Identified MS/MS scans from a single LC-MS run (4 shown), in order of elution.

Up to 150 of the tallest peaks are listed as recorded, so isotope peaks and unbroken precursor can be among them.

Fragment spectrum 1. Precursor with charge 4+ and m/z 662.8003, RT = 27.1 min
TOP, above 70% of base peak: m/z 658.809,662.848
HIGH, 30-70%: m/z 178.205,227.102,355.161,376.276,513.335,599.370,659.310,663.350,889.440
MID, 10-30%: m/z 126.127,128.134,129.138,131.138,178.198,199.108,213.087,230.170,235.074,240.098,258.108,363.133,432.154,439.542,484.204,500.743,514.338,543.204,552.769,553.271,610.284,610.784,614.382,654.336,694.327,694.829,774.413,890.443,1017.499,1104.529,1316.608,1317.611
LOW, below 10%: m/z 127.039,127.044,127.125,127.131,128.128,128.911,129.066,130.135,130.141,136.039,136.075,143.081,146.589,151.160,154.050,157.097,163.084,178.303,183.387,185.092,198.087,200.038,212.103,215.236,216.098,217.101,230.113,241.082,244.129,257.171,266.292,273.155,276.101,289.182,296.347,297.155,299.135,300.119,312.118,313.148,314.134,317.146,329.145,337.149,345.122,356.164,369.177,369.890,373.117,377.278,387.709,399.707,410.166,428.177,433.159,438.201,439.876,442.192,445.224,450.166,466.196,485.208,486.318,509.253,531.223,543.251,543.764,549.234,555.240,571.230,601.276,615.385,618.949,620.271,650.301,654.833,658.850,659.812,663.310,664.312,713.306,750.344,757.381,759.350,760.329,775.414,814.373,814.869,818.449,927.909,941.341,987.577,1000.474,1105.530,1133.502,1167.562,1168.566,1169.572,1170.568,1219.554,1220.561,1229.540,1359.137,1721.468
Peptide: SM[Oxidation]QSVAASPEQEAPDSQDC[Carbamidomethyl]THK[TMT6plex] (near certain)
Calculated monoisotopic mass: 2647.1693 Da | Observed mass: 2647.172 Da
Peak labels: 376.28 is y1, 513.34 is y2, 257.17 is y2^2, 614.38 is y3, 774.41 is y4, 387.71 is y4^2, 889.44 is y5, 445.22 is y5^2, 297.16 is y5^3, 1017.50 is y6, 509.25 is y6^2, 1104.53 is y7, 552.77 is y7^2, 1219.55 is y8, 610.28 is y8^2, 1316.61 is y9, 658.81 is y9^2, 439.54 is y9^3, 694.33 is y10^2, 235.07 is b2, 363.13 is b3, 450.17 is b4, 549.23 is b5, 620.27 is b6, 757.38 is y4-NH3, 1000.47 is y6-NH3, 500.74 is y6-NH3^2, 543.76 is y7-H2O^2, 601.28 is y8-H2O^2, 650.30 is y9-NH3^2, 299.14 is b3-CH4SO, 345.12 is b3-H2O, 432.15 is b4-H2O, 531.22 is b5-H2O, 760.33 is b8-H2O, 143.08 is AA internal, 157.10 is SP-CO internal, 185.09 is SP internal, 198.09 is QS-H2O internal, 199.11 is PE-CO internal, 212.10 is AAS-H2O internal, 213.09 is PD internal, 216.10 is QS internal, 227.10 is PE internal, 230.11 is AAS internal, 240.10 is EQ-H2O internal, 258.11 is EQ internal, 276.10 is M[Oxidation]Q internal, 300.12 is PDS internal, 314.13 is SPE internal, 329.15 is QEA internal, 337.15 is PEQ-H2O internal, 355.16 is PEQ internal, 428.18 is PDSQ internal, 442.19 is SPEQ internal, 484.20 is PEQE internal, 543.20 is PDSQD internal, 555.24 is PEQEA internal, 230.17 is intact tag, 126.13 is reporter ion, 127.13 is reporter ion, 127.13 is reporter ion, 128.13 is reporter ion, 128.13 is reporter ion, 129.14 is reporter ion, 130.14 is reporter ion, 130.14 is reporter ion, 131.14 is reporter ion, 356.16 is PEQ internal M+1, 377.28 is y1 M+1, 433.16 is b4-H2O M+1, 439.88 is y9^3 M+1, 485.21 is PEQE internal M+1, 514.34 is y2 M+1, 553.27 is y7^2 M+1, 610.78 is y8^2 M+1, 615.39 is y3 M+1, 659.31 is y9^2 M+1, 659.81 is y9^2 M+2, 694.83 is y10^2 M+1, 775.41 is y4 M+1, 890.44 is y5 M+1, 1105.53 is y7 M+1, 1220.56 is y8 M+1, 1317.61 is y9 M+1

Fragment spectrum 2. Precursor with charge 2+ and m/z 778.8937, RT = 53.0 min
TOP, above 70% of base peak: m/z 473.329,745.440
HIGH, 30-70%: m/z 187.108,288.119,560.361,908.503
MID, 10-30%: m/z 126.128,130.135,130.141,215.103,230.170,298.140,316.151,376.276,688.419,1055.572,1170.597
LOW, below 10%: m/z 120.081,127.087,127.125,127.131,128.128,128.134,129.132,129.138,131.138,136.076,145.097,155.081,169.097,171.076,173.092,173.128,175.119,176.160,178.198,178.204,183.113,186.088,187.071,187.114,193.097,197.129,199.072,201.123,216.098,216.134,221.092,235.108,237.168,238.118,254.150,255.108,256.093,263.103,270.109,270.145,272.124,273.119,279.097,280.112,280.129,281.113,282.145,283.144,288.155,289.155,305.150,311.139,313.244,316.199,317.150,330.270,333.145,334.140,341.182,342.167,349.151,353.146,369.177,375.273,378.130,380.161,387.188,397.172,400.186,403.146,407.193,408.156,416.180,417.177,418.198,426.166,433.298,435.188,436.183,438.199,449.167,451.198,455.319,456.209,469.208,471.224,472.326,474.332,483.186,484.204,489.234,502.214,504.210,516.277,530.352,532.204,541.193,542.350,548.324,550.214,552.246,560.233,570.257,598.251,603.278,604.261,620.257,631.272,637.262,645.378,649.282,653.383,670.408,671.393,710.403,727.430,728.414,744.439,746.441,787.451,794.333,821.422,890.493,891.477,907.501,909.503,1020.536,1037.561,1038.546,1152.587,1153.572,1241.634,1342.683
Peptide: DVTADFYGQSPK[TMT6plex] (near certain)
Calculated monoisotopic mass: 1555.7721 Da | Observed mass: 1555.773 Da
Peak labels: 376.28 is y1, 473.33 is y2, 560.36 is y3, 688.42 is y4, 745.44 is y5, 908.50 is y6, 1055.57 is y7, 1170.60 is y8, 1241.63 is y9, 1342.68 is y10, 215.10 is b2, 316.15 is b3, 387.19 is b4, 502.21 is b5, 649.28 is b6, 455.32 is y2-H2O, 542.35 is y3-H2O, 670.41 is y4-H2O, 671.39 is y4-NH3, 727.43 is y5-H2O, 728.41 is y5-NH3, 890.49 is y6-H2O, 891.48 is y6-NH3, 1037.56 is y7-H2O, 1038.55 is y7-NH3, 1152.59 is y8-H2O, 1153.57 is y8-NH3, 298.14 is b3-H2O, 369.18 is b4-H2O, 484.20 is b5-H2O, 631.27 is b6-H2O, 794.33 is b7-H2O, 187.11 is a2, 288.16 is a3, 145.10 is TA-CO internal, 155.08 is TA-H2O internal, 173.09 is TA internal, 173.13 is VT-CO internal, 183.11 is VT-H2O internal, 186.09 is GQ internal, 187.07 is AD internal, 193.10 is YG-CO internal, 201.12 is VT internal, 216.10 is QS internal, 221.09 is YG internal, 235.11 is DF-CO internal, 255.11 is GQS-H2O internal, 263.10 is DF internal, 270.11 is TAD-H2O internal, 273.12 is GQS internal, 283.14 is FY-CO internal, 288.12 is TAD internal, 311.14 is FY internal, 334.14 is ADF internal, 349.15 is YGQ internal, 426.17 is DFY internal, 435.19 is TADF internal, 436.18 is YGQS internal, 483.19 is DFYG internal, 120.08 is F immonium, 136.08 is Y immonium, 230.17 is intact tag, 126.13 is reporter ion, 127.13 is reporter ion, 127.13 is reporter ion, 128.13 is reporter ion, 128.13 is reporter ion, 129.13 is reporter ion, 129.14 is reporter ion, 130.14 is reporter ion, 130.14 is reporter ion, 131.14 is reporter ion, 474.33 is y2 M+1, 746.44 is y5 M+1, 909.50 is y6 M+1

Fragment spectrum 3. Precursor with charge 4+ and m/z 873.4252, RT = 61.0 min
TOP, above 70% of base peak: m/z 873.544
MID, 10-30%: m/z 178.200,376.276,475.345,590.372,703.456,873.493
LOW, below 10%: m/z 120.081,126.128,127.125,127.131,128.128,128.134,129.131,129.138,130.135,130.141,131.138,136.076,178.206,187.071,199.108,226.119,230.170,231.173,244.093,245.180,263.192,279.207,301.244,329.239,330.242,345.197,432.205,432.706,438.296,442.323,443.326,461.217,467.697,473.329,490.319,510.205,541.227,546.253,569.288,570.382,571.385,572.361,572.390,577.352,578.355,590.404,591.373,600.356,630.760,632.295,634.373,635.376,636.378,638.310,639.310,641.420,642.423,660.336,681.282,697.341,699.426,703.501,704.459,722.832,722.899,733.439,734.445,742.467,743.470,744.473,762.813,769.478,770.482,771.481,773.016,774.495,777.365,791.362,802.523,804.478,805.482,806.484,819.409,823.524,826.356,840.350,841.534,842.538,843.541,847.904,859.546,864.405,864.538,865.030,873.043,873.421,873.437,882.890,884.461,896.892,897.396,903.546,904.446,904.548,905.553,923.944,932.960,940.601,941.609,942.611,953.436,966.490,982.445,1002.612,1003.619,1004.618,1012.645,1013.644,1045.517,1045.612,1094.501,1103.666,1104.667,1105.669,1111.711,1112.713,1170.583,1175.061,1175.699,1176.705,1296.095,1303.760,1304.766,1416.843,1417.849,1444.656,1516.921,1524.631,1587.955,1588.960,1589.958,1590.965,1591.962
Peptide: [TMT6plex]-DSHS[Phospho]PEGSTATYHLLGPQEEGEGVLDVK[TMT6plex] (near certain)
Calculated monoisotopic mass: 3489.6707 Da | Observed mass: 3489.672 Da
Peak labels: 376.28 is y1, 475.35 is y2, 590.37 is y3, 703.46 is y4, 802.52 is y5, 859.55 is y6, 1045.61 is y8, 345.20 is b1, 569.29 is b3, 510.21 is b7^2, 840.35 is b13^2, 896.89 is b14^2, 953.44 is b15^2, 1094.50 is b18^2, 773.02 is b19^3, 572.36 is y3-H2O, 841.53 is y6-H2O, 638.31 is b4-H3PO4, 864.41 is b6-H3PO4, 432.71 is b6-H3PO4^2, 461.22 is b7-H3PO4^2, 630.76 is b10-H2O^2, 681.28 is b11-H2O^2, 1444.66 is b12-H3PO4, 1524.63 is b12-H2O, 722.83 is b12-H3PO4^2, 762.81 is b12-H2O^2, 791.36 is b13-H3PO4^2, 847.90 is b14-H3PO4^2, 904.45 is b15-H3PO4^2, 932.96 is b16-H3PO4^2, 1045.52 is b18-H3PO4^2, 1296.10 is b23-H3PO4^2, 873.42 is precursor^4, 187.07 is EG internal, 226.12 is PQ internal, 244.09 is GEG internal, 541.23 is PQEEG internal, 136.08 is Y immonium, 230.17 is intact tag, 126.13 is reporter ion, 127.13 is reporter ion, 127.13 is reporter ion, 128.13 is reporter ion, 128.13 is reporter ion, 129.13 is reporter ion, 129.14 is reporter ion, 130.14 is reporter ion, 130.14 is reporter ion, 131.14 is reporter ion, 231.17 is intact tag M+1, 591.37 is y3 M+1, 639.31 is b4-H3PO4 M+1, 704.46 is y4 M+1, 897.40 is b14^2 M+1

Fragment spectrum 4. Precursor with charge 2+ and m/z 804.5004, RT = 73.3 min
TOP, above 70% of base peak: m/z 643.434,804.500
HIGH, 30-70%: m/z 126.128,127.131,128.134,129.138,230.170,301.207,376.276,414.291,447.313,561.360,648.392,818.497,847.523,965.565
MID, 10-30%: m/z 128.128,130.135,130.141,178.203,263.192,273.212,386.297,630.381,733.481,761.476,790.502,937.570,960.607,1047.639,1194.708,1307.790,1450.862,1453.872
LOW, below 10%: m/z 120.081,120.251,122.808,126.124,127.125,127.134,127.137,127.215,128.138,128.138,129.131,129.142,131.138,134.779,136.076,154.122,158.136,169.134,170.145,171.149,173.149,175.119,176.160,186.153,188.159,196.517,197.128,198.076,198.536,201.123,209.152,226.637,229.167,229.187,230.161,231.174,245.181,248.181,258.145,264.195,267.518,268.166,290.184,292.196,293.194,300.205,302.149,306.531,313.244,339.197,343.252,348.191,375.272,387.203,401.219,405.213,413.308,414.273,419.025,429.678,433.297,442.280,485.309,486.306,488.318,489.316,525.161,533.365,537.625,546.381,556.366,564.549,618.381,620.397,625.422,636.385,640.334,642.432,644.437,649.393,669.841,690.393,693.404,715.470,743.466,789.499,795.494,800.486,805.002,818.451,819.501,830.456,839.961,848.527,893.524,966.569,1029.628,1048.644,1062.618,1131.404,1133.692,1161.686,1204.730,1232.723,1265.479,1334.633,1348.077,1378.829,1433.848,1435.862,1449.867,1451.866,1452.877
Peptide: [TMT6plex]-ALFSIGFPVAK[TMT6plex] (near certain)
Calculated monoisotopic mass: 1606.9852 Da | Observed mass: 1606.986 Da
Peak labels: 376.28 is y1, 447.31 is y2, 546.38 is y3, 643.43 is y4, 790.50 is y5, 847.52 is y6, 960.61 is y7, 1047.64 is y8, 1194.71 is y9, 1307.79 is y10, 301.21 is b1, 414.29 is b2, 561.36 is b3, 648.39 is b4, 761.48 is b5, 818.50 is b6, 965.57 is b7, 1062.62 is b8, 1161.69 is b9, 1232.72 is b10, 625.42 is y4-H2O, 1029.63 is y8-H2O, 630.38 is b4-H2O, 743.47 is b5-H2O, 800.49 is b6-H2O, 273.21 is a1, 386.30 is a2, 533.37 is a3, 620.40 is a4, 733.48 is a5, 937.57 is a7, 1133.69 is a9, 1204.73 is a10, 795.49 is precursor-H2O^2, 804.50 is precursor^2, 169.13 is PV-CO internal, 197.13 is PV internal, 201.12 is SI internal, 258.15 is SIG internal, 268.17 is PVA internal, 302.15 is GFP internal, 348.19 is LFS internal, 401.22 is GFPV internal, 405.21 is FSIG internal, 120.08 is F immonium, 230.17 is intact tag, 126.12 is reporter ion, 126.13 is reporter ion, 127.13 is reporter ion, 127.13 is reporter ion, 127.13 is reporter ion, 127.14 is reporter ion, 128.13 is reporter ion, 128.13 is reporter ion, 128.14 is reporter ion, 128.14 is reporter ion, 129.13 is reporter ion, 129.14 is reporter ion, 129.14 is reporter ion, 130.14 is reporter ion, 130.14 is reporter ion, 131.14 is reporter ion, 231.17 is intact tag M+1, 644.44 is y4 M+1, 649.39 is b4 M+1, 805.00 is precursor^2 M+1, 819.50 is b6 M+1, 848.53 is y6 M+1, 966.57 is b7 M+1, 1048.64 is y8 M+1

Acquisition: Taxonomy: Mus musculus. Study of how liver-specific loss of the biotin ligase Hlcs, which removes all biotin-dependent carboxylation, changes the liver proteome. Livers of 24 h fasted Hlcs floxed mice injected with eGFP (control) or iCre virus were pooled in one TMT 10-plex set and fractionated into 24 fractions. Recorded for this sample: run type: fraction series; material: liver; genotype: Hlcs floxed; time: 24 h fasted; tmt mix: eGFP-injected control and iCre-injected Hlcs liver knockout; fraction: 23. Digestion of the proteins employed trypsin. Fragmentation: HCD; instrument: Orbitrap Fusion Lumos.